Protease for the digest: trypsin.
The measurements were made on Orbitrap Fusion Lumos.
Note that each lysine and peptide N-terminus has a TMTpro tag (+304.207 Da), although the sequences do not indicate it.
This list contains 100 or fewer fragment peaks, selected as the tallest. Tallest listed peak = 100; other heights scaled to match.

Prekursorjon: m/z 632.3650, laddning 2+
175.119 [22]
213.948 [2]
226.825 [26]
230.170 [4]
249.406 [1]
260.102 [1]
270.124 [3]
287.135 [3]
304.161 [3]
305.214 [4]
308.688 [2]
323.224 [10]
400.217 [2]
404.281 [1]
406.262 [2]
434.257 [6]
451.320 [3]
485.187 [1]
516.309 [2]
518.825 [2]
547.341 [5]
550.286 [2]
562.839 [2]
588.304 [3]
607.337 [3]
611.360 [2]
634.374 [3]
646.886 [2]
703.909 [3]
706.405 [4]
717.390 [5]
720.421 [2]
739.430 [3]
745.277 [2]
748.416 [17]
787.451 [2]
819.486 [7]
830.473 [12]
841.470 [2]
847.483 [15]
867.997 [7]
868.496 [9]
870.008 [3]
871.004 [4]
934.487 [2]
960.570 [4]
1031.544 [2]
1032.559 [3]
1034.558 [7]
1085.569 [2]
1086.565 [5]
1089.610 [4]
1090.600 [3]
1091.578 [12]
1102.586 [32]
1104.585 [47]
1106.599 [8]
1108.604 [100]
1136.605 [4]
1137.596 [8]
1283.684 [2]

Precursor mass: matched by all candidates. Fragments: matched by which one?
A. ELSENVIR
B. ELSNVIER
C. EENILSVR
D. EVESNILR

B, which is ELSNVIER. Per candidate, the matched b and y ions number 7 for A, 12 for B, 4 for C and 4 for D.

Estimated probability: 0.99
Annotation:
- 175.119: y1
- 287.135: y2-NH3
- 304.161: y2
- 305.214: tag ion
- 400.217: y3-NH3
- 406.262: a1
- 434.257: b1
- 516.309: y4
- 547.341: b2
- 634.374: b3
- 717.390: y6
- 720.421: a4
- 748.416: b4
- 819.486: a5
- 830.473: y7
- 847.483: b5
- 960.570: b6
- 1089.610: b7